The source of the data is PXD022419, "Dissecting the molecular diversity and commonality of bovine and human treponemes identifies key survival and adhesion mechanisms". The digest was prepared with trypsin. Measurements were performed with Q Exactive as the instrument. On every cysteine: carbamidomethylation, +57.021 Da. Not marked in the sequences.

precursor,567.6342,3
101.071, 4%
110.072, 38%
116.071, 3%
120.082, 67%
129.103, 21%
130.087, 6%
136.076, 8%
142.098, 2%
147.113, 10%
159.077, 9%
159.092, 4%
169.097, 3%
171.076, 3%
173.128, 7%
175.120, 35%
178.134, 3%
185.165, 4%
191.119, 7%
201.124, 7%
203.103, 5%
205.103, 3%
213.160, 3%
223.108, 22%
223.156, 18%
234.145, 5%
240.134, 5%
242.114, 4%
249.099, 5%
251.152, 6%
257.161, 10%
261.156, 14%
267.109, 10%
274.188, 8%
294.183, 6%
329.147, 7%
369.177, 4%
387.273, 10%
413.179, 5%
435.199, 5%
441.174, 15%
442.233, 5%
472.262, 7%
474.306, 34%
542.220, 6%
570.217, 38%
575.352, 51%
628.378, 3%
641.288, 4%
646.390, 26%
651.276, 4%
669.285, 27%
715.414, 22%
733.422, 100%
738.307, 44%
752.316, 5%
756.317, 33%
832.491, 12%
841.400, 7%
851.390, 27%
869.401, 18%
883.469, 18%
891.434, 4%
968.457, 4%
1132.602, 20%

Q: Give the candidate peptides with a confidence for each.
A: SSEHEVSLVSATSIVR [99%]

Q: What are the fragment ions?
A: 110.072 is imm. H, 159.077 is int SA, 173.128 is int SL-CO, 175.120 is y1, 185.165 is int LV-CO, 201.124 is int SL, 213.160 is int LV, 249.099 is int EH-H2O, 257.161 is y2-NH3, 267.109 is int EH, 274.188 is y2, 387.273 is y3, 413.179 is a4, 441.174 is b4, 474.306 is y4, 542.220 is a5, 570.217 is b5, 575.352 is y5, 628.378 is y6-H2O, 641.288 is a6, 646.390 is y6, 651.276 is b6-H2O, 669.285 is b6, 715.414 is y7-H2O, 733.422 is y7, 738.307 is b7-H2O, 756.317 is b7, 832.491 is y8, 851.390 is b8-H2O, 869.401 is b8

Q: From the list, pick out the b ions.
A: b4, b5, b6, b7 and b8.

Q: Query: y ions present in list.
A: y1, y2, y3, y4, y5, y6, y7 and y8.